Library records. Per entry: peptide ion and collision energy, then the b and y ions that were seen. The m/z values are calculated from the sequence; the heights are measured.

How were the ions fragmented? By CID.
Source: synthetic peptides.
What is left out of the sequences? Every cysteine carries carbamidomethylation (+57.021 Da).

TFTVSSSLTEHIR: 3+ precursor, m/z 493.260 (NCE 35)
175.119 (1) y1+
213.135 (1) y3++
249.123 (11) b2+
288.203 (1) y2+
328.180 (1) y5++
350.171 (1) b3+
425.262 (1) y3+
428.238 (1) y7++
449.239 (1) b4+
471.754 (5) y8++
515.270 (14) y9++
536.271 (1) b5+
554.305 (1) y4+
564.804 (11) y10++
595.788 (1) b11++
615.328 (100) y11++
652.330 (1) b12++
655.352 (1) y5+
688.862 (2) y12++
710.336 (1) b7+
768.436 (1) y6+
823.420 (1) b8+
855.468 (1) y7+
924.467 (1) b9+
942.500 (1) y8+
1029.532 (1) y9+

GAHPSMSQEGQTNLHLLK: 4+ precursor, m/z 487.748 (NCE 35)
147.113 (2) y1+
182.092 (1) b4++
187.144 (1) y3++
208.479 (1) y5+++
255.674 (1) y4++
260.197 (2) y2+
266.125 (2) b3+
280.176 (1) y7+++
291.129 (6) b6++
312.216 (6) y5++
322.863 (2) y8+++
334.645 (23) b7++
341.870 (3) y9+++
363.178 (2) b4+
373.281 (11) y3+
384.884 (13) y10+++
398.674 (40) b8++
419.761 (15) y7++
427.570 (26) y11+++
450.210 (10) b5+
456.581 (37) y12+++
463.195 (78) b9++
491.706 (1) b10++
500.261 (2) y13+++
510.340 (3) y4+
512.301 (96) y9++
525.904 (1) b15+++
529.272 (1) y14+++
555.735 (12) b11++
576.822 (100) y10++
581.250 (32) b6+
607.309 (9) y16+++
623.424 (11) y5+
630.988 (6) y17+++
640.852 (27) y11++
663.281 (2) b13++
668.282 (20) b7+
684.367 (16) y12++
737.467 (1) y6+
788.352 (2) b15++
793.404 (1) y14++
796.341 (9) b8+
838.515 (1) y7+
841.930 (1) y15++
844.894 (1) b16++
910.460 (1) y16++
925.383 (1) b9+
966.573 (1) y8+

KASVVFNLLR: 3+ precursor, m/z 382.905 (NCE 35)
144.089 (1) b3++
144.605 (1) y2++
175.119 (5) y1+
200.139 (4) b2+
201.147 (5) y3++
243.158 (31) b5++
258.169 (19) y4++
287.171 (2) b3+
288.203 (47) y2+
316.692 (35) b6++
331.703 (84) y5++
373.713 (44) b7++
386.240 (14) b4+
401.287 (42) y3+
430.255 (48) b8++
430.771 (48) y7++
474.287 (1) y8++
485.308 (100) b5+
515.330 (57) y4+
632.377 (13) b6+
662.398 (25) y5+
746.420 (10) b7+
761.467 (1) y6+
859.504 (1) b8+
860.535 (1) y7+

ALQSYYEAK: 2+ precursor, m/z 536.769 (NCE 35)
185.128 (14) b2+
218.150 (6) y2+
313.187 (14) b3+
337.163 (1) y5++
347.193 (8) y3+
380.679 (1) y6++
400.219 (6) b4+
444.709 (100) y7++
501.251 (6) y8++
510.256 (24) y4+
563.282 (6) b5+
673.319 (16) y5+
726.346 (5) b6+
760.351 (80) y6+
855.388 (6) b7+
888.410 (66) y7+
926.425 (4) b8+
1001.494 (1) y8+